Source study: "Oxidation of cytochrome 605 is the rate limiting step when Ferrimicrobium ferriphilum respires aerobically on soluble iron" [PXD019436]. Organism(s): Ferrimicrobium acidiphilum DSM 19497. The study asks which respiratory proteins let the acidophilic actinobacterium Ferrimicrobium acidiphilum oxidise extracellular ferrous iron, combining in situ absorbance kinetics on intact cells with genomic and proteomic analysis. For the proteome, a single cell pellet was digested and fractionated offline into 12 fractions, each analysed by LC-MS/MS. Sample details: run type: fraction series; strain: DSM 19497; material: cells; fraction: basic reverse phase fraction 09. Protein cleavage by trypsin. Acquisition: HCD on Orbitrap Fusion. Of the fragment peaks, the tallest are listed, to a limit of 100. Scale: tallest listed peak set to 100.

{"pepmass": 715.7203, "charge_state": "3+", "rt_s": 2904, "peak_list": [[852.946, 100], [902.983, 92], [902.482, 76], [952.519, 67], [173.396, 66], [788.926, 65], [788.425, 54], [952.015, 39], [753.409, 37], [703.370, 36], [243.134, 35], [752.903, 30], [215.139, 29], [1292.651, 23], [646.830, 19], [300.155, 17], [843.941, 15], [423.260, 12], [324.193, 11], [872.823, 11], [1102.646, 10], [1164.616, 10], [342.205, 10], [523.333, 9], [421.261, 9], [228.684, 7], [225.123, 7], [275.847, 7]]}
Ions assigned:
y3 421.261
y11 1292.651
y11^2+ 646.830
y12^2+ 703.370
y13^2+ 752.903
y14^2+ 788.425
y15^2+ 852.946
y16^2+ 902.482
y17^2+ 952.015
b2 243.134
b3 342.205
y15-H2O^2+ 843.941
b2-H2O 225.123
b3-H2O 324.193
b4-H2O 423.260
a2 215.139
int(VEA) 300.155
y13^2+ isotope 753.409
y14^2+ isotope 788.926
y16^2+ isotope 902.983
y17^2+ isotope 952.519
Plausible peptides:
1. ELVVEAVIEDEAAKLDVFR (very likely, 90%)
Precursor error: +1.2 ppm
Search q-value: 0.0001
From protein: 3-hydroxybutyryl-CoA dehydrogenase (fadB21, A0A0D8FYK9)
Taxon: Ferrimicrobium acidiphilum
Order taken from the database: E1-L2, E9-D16, V17-R19